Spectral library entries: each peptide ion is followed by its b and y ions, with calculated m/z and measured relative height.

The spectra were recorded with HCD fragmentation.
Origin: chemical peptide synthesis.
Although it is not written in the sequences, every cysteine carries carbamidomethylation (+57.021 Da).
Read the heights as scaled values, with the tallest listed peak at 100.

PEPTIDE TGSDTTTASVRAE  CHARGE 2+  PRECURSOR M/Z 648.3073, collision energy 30
159.076	32	b2
246.108	18	b3
361.135	33	b4
375.199	20	y3
462.183	15	b5
561.299	65	y5
632.336	77	y6
733.384	100	y7
834.432	94	y8
935.479	37	y9
1050.506	25	y10
1137.538	18	y11

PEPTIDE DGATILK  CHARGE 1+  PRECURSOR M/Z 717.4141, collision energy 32
147.113	19	y1
173.056	7	b2
244.093	43	b3
260.197	70	y2
345.140	100	b4
373.281	28	y3
458.225	43	b5
474.329	10	y4
571.309	7	b6
602.387	25	y6

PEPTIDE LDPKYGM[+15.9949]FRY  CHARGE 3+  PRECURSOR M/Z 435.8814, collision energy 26
229.118	16	b2
485.251	1	y3
490.737	9	y7++
539.263	100	y8++
596.776	6	y9++
689.308	4	y5
852.371	12	y6
980.466	1	y7

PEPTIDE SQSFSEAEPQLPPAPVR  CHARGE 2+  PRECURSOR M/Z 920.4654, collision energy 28
175.119	3	y1
216.098	11	b2
303.130	5	b3
371.240	13	y3
450.198	2	b4
487.793	2	y9++
537.230	1	b5
539.330	4	y5
636.383	100	y6
666.273	2	b6
737.310	4	b7
749.467	6	y7
866.353	12	b8
974.578	87	y9
1091.464	2	b10
1103.621	14	y10
1174.658	17	y11
1204.548	15	b11
1303.700	6	y12
1390.733	11	y13
1537.801	2	y14
1624.833	3	y15

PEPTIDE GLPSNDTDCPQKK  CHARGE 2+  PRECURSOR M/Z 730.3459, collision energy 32
147.113	3	y1
171.113	2	b2
275.208	3	y2
500.319	9	y4
553.251	6	y9++
596.767	10	y10++
645.293	100	y11++
660.350	11	y5
701.835	1	y12++
775.377	4	y6
876.424	8	y7
991.451	6	y8
1105.494	9	y9
1192.526	13	y10
1289.579	10	y11

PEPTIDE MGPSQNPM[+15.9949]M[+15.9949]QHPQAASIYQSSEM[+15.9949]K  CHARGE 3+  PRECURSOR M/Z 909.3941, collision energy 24
501.213	12	b5
615.255	19	b6
728.343	19	y13++
1056.463	100	y18++
1113.485	56	y19++
1177.514	12	y20++
1221.030	12	y21++
1455.678	12	y13

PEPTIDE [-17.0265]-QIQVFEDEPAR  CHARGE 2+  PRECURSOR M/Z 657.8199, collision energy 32
175.119	6	y1
225.123	12	b2
246.156	1	y2
343.209	21	y3
353.182	100	b3
432.198	1	y7++
452.250	18	b4
472.251	22	y4
587.278	19	y5
599.319	1	b5
716.321	32	y6
863.389	75	y7
962.458	18	y8

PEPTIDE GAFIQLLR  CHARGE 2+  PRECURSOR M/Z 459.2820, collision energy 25
129.066	8	b2
175.119	10	y1
265.176	2	y4++
276.134	42	b3
288.203	12	y2
321.719	9	y5++
389.218	9	b4
395.253	24	y6++
401.287	25	y3
517.277	2	b5
529.346	100	y4
630.361	2	b6
642.430	47	y5
789.498	18	y6

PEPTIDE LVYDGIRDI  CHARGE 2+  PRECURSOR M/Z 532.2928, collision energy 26
213.160	32	b2
376.223	2	b3
403.230	3	y3
426.217	8	y7++
491.250	1	b4
516.314	2	y4
573.336	18	y5
688.362	20	y6
851.426	100	y7
950.494	7	y8

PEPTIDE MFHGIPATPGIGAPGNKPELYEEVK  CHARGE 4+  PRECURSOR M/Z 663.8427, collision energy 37
147.113	25	y1
246.181	33	y2
375.224	7	y3
416.175	23	b3
455.232	7	y7++
468.245	12	y12+++
473.197	66	b4
503.758	6	y8++
504.266	16	y4
567.806	5	y9++
586.281	100	b5
599.984	5	y17+++
653.338	3	y11++
667.330	11	y5
683.333	5	b6
701.864	73	y12++
702.858	23	b15++
737.383	12	y13++
754.370	20	b7
765.894	21	y14++
780.414	12	y6
822.436	5	y15++
850.946	13	y16++
855.418	19	b8
899.473	15	y17++
909.456	7	y7
1006.509	82	y8
1009.492	15	b10
1134.604	7	y9
1248.647	2	y10
1250.635	2	b13
1305.668	5	y11
1402.721	14	y12
1404.709	7	b15
1530.780	3	y14

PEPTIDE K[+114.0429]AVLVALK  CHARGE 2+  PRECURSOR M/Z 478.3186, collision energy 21
147.113	40	y1
260.197	17	y2
314.182	48	b2
331.234	44	y3
413.251	37	b3
430.302	19	y4
526.335	16	b4
543.386	49	y5
625.403	37	b5
642.455	100	y6
696.440	31	b6
713.492	27	y7
809.524	46	b7

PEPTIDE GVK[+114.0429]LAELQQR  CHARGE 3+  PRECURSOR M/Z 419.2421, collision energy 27
157.097	10	b2
175.119	16	y1
200.121	2	b3++
216.122	2	y3++
272.664	10	y4++
292.182	2	b5++
303.178	43	y2
372.704	32	y6++
399.235	25	b3
429.246	3	y7++
431.236	100	y3
512.319	12	b4
544.320	69	y4
550.315	22	y8++
583.356	17	b5
673.363	49	y5
712.399	29	b6
744.400	45	y6
825.483	2	b7
857.484	10	y7